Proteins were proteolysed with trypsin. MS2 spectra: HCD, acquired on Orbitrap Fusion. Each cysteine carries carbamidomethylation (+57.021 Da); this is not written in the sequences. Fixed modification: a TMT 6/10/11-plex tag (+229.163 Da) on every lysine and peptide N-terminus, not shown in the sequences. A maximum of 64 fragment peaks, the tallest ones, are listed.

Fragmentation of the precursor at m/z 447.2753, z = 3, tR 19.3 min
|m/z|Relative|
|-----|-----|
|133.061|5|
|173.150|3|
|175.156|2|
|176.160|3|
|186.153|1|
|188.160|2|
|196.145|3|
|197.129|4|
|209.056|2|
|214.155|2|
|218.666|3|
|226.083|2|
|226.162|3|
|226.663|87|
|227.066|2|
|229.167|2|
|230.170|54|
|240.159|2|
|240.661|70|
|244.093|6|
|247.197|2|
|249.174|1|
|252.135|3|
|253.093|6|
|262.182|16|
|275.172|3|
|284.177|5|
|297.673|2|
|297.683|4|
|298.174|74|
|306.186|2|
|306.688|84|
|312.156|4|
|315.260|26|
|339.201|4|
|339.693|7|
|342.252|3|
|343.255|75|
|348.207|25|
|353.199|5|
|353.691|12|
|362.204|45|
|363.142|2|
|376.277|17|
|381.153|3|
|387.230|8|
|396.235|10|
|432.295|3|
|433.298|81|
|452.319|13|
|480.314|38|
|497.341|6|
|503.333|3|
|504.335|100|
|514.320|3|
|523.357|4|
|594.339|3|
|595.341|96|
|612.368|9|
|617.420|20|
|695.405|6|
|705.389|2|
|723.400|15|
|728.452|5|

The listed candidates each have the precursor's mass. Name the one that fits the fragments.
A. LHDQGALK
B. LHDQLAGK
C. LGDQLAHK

B. For the b and y ions, the match counts are 9 for A, 11 for B and 2 for C.

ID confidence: very high
Labelled peaks:
- 376.277: y1
- 433.298: y2
- 504.335: y3
- 617.420: y4
- 343.255: b1
- 480.314: b2
- 240.661: b2++
- 595.341: b3
- 298.174: b3++
- 723.400: b4
- 362.204: b4++
- 728.452: y5-NH3
- 705.389: b4-H2O
- 353.199: b4-H2O++
- 353.691: b4-NH3++
- 315.260: a1
- 452.319: a2
- 695.405: a4
- 244.093: internal-DQ
- 253.093: internal-HD
- 381.153: internal-HDQ
- 230.170: intact tag